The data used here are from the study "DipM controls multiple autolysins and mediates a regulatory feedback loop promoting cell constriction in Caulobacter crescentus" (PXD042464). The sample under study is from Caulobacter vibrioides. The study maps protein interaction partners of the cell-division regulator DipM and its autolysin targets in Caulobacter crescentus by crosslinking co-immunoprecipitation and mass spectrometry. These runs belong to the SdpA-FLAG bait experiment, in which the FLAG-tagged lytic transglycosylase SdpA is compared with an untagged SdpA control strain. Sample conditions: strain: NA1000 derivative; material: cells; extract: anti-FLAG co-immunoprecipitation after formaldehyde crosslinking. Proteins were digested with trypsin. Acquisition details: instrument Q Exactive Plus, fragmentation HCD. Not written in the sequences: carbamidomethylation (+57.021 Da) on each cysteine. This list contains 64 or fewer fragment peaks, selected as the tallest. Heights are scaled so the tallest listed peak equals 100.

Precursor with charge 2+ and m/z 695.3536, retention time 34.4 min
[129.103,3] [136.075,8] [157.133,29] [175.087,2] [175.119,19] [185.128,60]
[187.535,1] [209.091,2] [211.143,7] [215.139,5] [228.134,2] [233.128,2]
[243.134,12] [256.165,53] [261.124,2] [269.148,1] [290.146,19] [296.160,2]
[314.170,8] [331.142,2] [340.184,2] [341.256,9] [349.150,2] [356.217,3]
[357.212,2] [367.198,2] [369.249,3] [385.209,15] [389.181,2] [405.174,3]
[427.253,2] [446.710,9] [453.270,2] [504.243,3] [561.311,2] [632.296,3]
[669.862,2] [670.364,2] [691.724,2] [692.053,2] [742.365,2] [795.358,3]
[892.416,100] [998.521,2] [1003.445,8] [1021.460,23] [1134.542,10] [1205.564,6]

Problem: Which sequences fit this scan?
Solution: LAALEPYQVDDR - very strong

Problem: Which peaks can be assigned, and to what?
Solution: y7 (892.42), b2 (185.13), b3 (256.17), a2 (157.13), y8 (1021.46), y1 (175.12), y2 (290.15), internal AALE (385.21), internal LE (243.13), y9 (1134.54), a4 (341.26), y7(2+) (446.71), imm Y (136.08), internal ALE (314.17), y8-H2O (1003.45), internal LE-CO (215.14), y4 (504.24), y3 (405.17), b4 (369.25), y6 (795.36), y5 (632.30), internal ALE-H2O (296.16), internal QV (228.13), internal PY-CO (233.13), internal LEP (340.18), internal PY (261.12), y6-H2O(2+) (389.18)